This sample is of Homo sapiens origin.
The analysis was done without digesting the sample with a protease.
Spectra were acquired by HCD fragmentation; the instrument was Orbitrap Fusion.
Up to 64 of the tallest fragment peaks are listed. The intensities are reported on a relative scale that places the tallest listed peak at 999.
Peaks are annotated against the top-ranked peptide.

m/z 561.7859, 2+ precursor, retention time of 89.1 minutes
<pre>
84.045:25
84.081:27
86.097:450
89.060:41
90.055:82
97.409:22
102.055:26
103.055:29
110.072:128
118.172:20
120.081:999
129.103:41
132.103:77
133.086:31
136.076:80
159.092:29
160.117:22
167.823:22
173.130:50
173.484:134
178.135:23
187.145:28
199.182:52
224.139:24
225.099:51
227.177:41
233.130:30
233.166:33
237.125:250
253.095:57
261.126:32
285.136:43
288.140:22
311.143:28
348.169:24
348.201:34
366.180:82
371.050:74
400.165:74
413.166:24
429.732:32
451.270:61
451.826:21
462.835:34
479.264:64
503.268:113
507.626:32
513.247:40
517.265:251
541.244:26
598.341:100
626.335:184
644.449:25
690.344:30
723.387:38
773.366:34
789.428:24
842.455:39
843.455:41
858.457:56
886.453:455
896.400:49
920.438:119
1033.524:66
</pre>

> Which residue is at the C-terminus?
Alanine [A].

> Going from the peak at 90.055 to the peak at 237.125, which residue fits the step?
The spacing of 147.070 matches phenylalanine (F), whose residue mass is 147.068.

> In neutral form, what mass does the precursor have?
1121.557 Da. Working: subtract the proton mass 1.00728 from the m/z, then multiply by 2.

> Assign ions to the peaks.
86.10 → immonium L/I
90.06 → y1+
110.07 → immonium H
120.08 → immonium F
136.08 → immonium Y
199.18 → a2+
225.10 → int. DH-CO
227.18 → b2+
233.13 → int. PY-CO
237.13 → y2+
253.10 → int. DH
261.13 → int. PY
285.14 → int. HF
311.14 → int. YF
366.18 → int. LDH
400.17 → int. DHF
451.27 → a4+
479.26 → b4+
513.25 → int. LDHF
517.27 → b8++
598.34 → a5+
626.34 → b5+
723.39 → b6+
858.46 → a7+
886.45 → b7+
896.40 → y7+
1033.52 → b8+

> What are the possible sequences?
ILDHFPYFA, near certain

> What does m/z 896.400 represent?
The ion y7+ gives the peak at m/z 896.400; it corresponds to the last 7 residues (DHFPYFA), charge 1+.

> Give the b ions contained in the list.
b2, b4, b5, b6, b7 and b8.

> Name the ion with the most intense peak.
At m/z 120.081 the ion is immonium F, which denotes the immonium ion of phenylalanine.

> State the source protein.
Forkhead box protein N2 (FOXN2, P32314), residues 142 to 150.